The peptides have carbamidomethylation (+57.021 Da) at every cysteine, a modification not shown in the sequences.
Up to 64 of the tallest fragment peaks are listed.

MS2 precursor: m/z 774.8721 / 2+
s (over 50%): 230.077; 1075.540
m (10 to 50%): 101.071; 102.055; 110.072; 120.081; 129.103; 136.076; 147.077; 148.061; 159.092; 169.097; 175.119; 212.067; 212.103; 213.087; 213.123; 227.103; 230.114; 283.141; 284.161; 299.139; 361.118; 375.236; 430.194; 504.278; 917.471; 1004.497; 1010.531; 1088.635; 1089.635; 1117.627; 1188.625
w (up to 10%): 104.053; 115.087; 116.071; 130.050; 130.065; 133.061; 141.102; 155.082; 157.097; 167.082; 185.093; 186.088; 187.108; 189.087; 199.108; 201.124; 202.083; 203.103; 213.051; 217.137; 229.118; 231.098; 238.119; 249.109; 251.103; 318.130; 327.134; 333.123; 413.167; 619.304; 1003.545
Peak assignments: 101.07 imm Q, 102.06 imm E, 104.05 imm M, 175.12 y1, 202.08 a2, 212.07 b2-H2O, 213.05 b2-NH3, 230.08 b2, 333.12 a3, 361.12 b3, 375.24 y3, 504.28 y4, 619.30 y5, 917.47 y8, 1004.50 y9, 1075.54 y10, 1188.63 y11
Assignment: DNMIASGQLDESIR
Posterior probability: 99%
Also possible: none
PTMs: none; Elemental formula: C62H105N19O25S; Monoisotopic mass: 1547.7250 Da; Mass error: +3.0 ppm; Intensity explained: 36%; Cleavages seen: 9 of 13; Residues whose order the peaks leave open: D1-N2, G7-L9, S12-I13

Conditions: Origin (species): Homo sapiens. Recorded for this sample: strain: EBV-transformed B-lymphoblastoid cell line; material: cells; medium: RPMI with 10% fetal calf serum; extract: HLA-DQ bound peptides, anti-DQ affinity purification and acid elution; method: nano-LC C18, Q Exactive data-dependent acquisition, positive mode. MS2 fragmentation method: HCD.